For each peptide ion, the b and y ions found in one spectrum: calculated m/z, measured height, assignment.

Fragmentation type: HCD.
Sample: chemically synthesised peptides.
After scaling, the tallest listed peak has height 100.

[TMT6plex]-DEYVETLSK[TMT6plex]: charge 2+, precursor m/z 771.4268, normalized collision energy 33
(345.197) 61 b1; (376.276) 100 y1; (463.308) 55 y2; (474.240) 72 b2; (576.392) 40 y3; (637.303) 58 b3; (677.440) 43 y4; (736.371) 48 b4
(806.482) 48 y5; (865.414) 62 b5; (905.551) 33 y6; (966.462) 14 b6; (1068.614) 14 y7; (1079.546) 14 b7; (1166.578) 15 b8; (1197.656) 10 y8

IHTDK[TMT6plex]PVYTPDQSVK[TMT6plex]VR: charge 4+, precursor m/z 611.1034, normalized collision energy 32
(175.119) 13 y1; (251.150) 47 b2; (352.198) 5 b3; (412.745) 21 b5 2+; (467.225) 2 b4; (473.306) 33 y6 2+; (510.806) 3 b7 2+; (539.977) 2 y12 3+
(579.346) 16 y8 2+; (592.337) 2 b8 2+; (629.869) 8 y9 2+; (659.063) 29 y13 3+; (697.405) 16 y14 3+; (711.401) 22 y10 2+; (731.088) 100 y15 3+; (760.935) 3 y11 2+
(776.774) 5 y16 3+; (809.462) 45 y12 2+; (824.483) 2 b5; (1157.684) 5 y8

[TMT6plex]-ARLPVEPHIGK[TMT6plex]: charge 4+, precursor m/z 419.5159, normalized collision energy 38
(229.158) 10 b2 2+; (285.700) 5 b3 2+; (301.207) 2 b1; (334.226) 5 b4 2+; (342.224) 8 y4 2+; (376.276) 9 y1; (377.228) 3 b8 3+; (383.760) 22 b5 2+
(390.750) 4 y5 2+; (433.297) 100 y2; (448.282) 65 b6 2+; (457.308) 2 b2; (496.808) 48 b7 2+; (546.381) 29 y3; (565.338) 11 b8 2+; (570.393) 1 b3
(683.440) 2 y4; (766.514) 1 b5; (895.556) 5 b6; (992.609) 1 b7

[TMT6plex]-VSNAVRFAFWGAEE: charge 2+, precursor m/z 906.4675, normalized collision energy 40
(148.060) 21 y1; (277.103) 10 y2; (329.239) 84 b1; (348.140) 5 y3; (405.162) 3 y4; (416.271) 27 b2; (530.314) 46 b3; (537.817) 24 b8 2+
(591.241) 12 y5; (601.351) 100 b4; (611.351) 35 b9 2+; (700.419) 57 b5; (704.390) 17 b10 2+; (732.901) 57 b11 2+; (768.420) 20 b12 2+; (832.941) 13 b13 2+
(856.520) 8 b6; (1074.626) 4 b8; (1112.516) 6 y9; (1211.584) 6 y10; (1221.694) 12 b9; (1282.621) 10 y11; (1396.664) 7 y12; (1483.696) 25 y13

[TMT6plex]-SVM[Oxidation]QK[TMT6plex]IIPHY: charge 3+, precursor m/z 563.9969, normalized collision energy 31
(182.081) 2 y1; (319.140) 14 y2; (416.193) 41 y3; (416.271) 3 b2; (524.815) 26 b5 2+; (529.277) 2 y4; (563.306) 5 b3; (564.342) 44 y7 2+
(581.357) 59 b6 2+; (637.899) 100 b7 2+; (754.955) 2 b9 2+

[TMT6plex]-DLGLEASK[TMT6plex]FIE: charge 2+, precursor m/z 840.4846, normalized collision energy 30
(345.197) 37 b1; (458.281) 16 b2; (515.303) 12 b3; (628.387) 14 b4; (636.882) 42 b8 2+; (710.416) 82 b9 2+; (757.429) 22 b5; (765.471) 9 y4
(766.958) 100 b10 2+; (828.466) 13 b6; (852.503) 13 y5; (915.498) 5 b7; (923.540) 18 y6; (1052.583) 12 y7; (1165.667) 4 y8; (1222.688) 15 y9
(1335.772) 11 y10

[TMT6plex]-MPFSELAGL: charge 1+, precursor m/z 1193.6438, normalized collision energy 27
(361.211) 76 b1; (458.263) 4 b2; (502.287) 2 y5; (605.332) 21 b3; (692.364) 19 b4; (821.406) 72 b5; (833.440) 76 y8; (934.491) 81 b6
(1005.528) 100 b7; (1062.549) 34 b8

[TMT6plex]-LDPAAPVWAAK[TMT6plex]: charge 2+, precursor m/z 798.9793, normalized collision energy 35
(343.254) 16 b1; (376.276) 19 y1; (447.313) 17 y2; (458.281) 100 b2; (518.350) 17 y3; (555.334) 3 b3; (626.371) 14 b4; (697.408) 20 b5
(704.429) 15 y4; (794.461) 2 b6; (803.498) 2 y5; (893.529) 5 b7; (900.550) 21 y6; (971.588) 4 y7; (1042.625) 1 y8; (1079.609) 1 b8
(1139.677) 14 y9; (1150.646) 1 b9; (1254.704) 2 y10

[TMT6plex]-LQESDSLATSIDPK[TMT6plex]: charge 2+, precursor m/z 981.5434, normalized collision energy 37
(343.254) 11 b1; (376.276) 11 y1; (471.313) 9 b2; (473.328) 100 y2; (588.355) 3 y3; (600.355) 8 b3; (687.387) 3 b4; (788.472) 1 y5
(802.414) 18 b5; (889.446) 10 b6; (1002.531) 7 b7; (1073.568) 6 b8; (1174.615) 2 b9; (1261.647) 2 b10; (1489.758) 6 b12; (1491.774) 1 y12

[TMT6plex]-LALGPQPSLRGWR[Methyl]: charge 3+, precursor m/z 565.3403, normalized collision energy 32
(189.135) 41 y1; (343.254) 28 b1; (351.214) 4 y5 2+; (414.291) 31 b2; (432.235) 7 y3; (443.256) 12 y7 2+; (527.375) 40 b3; (555.812) 12 y9 2+
(584.323) 20 y10 2+; (584.397) 100 b4; (631.893) 7 b10 2+; (640.865) 26 y11 2+; (660.404) 7 b11 2+; (676.383) 66 y12 2+; (701.421) 7 y5; (753.443) 25 b12 2+
(809.508) 27 b6; (885.505) 11 y7

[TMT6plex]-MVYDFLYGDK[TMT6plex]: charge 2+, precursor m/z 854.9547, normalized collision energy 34
(361.211) 67 b1; (376.276) 100 y1; (460.279) 50 b2; (491.303) 11 y2; (548.324) 39 y3; (623.342) 22 b3; (711.387) 44 y4; (738.369) 89 b4
(824.472) 22 y5; (885.438) 39 b5; (971.540) 56 y6; (998.522) 28 b6; (1086.567) 17 y7; (1161.585) 17 b7; (1249.630) 28 y8; (1333.634) 33 b9
(1348.699) 17 y9

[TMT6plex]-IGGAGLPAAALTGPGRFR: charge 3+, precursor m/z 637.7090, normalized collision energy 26
(175.119) 40 y1; (316.685) 9 y5 2+; (322.187) 11 y2; (343.254) 52 b1; (345.196) 18 y6 2+; (395.720) 15 y7 2+; (400.276) 10 b2; (452.262) 9 y8 2+
(523.299) 10 y10 2+; (585.356) 16 b5; (607.344) 31 y12 2+; (632.363) 100 y5; (689.384) 17 y6; (692.396) 13 y14 2+; (698.440) 79 b6; (756.426) 15 y16 2+
(784.936) 82 y17 2+; (790.432) 21 y7; (795.470) 24 b16 2+; (869.004) 26 b17 2+; (1008.604) 18 b10

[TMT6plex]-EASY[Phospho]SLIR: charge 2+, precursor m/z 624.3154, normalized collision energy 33
(175.119) 100 y1; (288.203) 24 y2; (359.213) 33 b1; (401.287) 4 y3; (430.250) 13 b2; (488.319) 2 y4; (517.282) 5 b3; (731.349) 3 y5
(760.312) 8 b4; (818.381) 10 y6; (847.344) 24 b5; (889.418) 26 y7; (960.428) 47 b6; (1073.512) 30 b7